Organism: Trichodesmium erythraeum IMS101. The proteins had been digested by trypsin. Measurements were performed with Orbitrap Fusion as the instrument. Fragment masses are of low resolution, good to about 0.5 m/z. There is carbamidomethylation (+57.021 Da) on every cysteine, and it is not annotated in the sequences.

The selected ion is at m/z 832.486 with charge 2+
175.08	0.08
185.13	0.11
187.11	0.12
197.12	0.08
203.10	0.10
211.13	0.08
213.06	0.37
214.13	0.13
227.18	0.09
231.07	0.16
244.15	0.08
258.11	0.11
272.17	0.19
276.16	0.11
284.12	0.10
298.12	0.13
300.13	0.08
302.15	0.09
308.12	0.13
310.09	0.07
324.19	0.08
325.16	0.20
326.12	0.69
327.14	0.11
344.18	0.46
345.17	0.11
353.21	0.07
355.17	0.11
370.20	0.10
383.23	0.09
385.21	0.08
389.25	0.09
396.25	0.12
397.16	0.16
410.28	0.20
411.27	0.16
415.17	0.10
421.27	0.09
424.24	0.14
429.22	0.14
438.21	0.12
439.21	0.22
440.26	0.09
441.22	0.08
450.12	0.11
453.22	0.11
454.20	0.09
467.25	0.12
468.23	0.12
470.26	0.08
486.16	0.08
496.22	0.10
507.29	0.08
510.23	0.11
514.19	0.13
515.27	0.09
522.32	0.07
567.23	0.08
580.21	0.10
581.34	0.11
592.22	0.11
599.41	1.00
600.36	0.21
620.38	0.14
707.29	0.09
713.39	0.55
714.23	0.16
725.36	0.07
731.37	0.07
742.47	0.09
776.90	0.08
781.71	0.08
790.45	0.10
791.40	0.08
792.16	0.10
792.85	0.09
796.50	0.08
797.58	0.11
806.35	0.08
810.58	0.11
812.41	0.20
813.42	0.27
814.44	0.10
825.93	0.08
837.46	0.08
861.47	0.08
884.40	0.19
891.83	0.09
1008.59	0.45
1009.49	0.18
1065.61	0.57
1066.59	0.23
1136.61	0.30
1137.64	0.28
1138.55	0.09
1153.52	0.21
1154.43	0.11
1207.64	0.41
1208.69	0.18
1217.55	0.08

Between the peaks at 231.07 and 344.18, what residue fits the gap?
The two peaks differ by 113.11; this matches leucine or isoleucine (L/I), residue mass 113.08.

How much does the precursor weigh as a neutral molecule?
Subtract 1.00728 from the m/z and multiply the result by 2: 1662.957 Da.

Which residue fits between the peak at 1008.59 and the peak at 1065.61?
The residue matching the gap of 57.02 is glycine (G), residue mass 57.02.

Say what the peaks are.
276.16 (y2 +EK), 389.25 (y3 +I), 599.41 (y5 +PL), 713.39 (y6 +N), 812.41 (y7 +V), 1008.59 (y9 +PV), 1065.61 (y10 +G), 1136.61 (y11 +A), 1207.64 (y12 +A), 231.07 (b2 +ET), 344.18 (b3 +L), 258.11 (y2-H2O), 213.06 (b2-H2O), 326.12 (b3-H2O), 439.21 (b4-H2O), 510.23 (b5-H2O), 203.10 (a2), 429.22 (a4), 725.36 (a8), 581.34 (b6-H2O or y5-H2O), 440.26 (b4-H2O isotope), 600.36 (y5 isotope), 714.23 (y6 isotope), 1009.49 (y9 isotope), 1066.59 (y10 isotope), 1208.69 (y12 isotope)

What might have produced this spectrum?
1. ETLIAAGPVVNPLIEK (firm, 99%)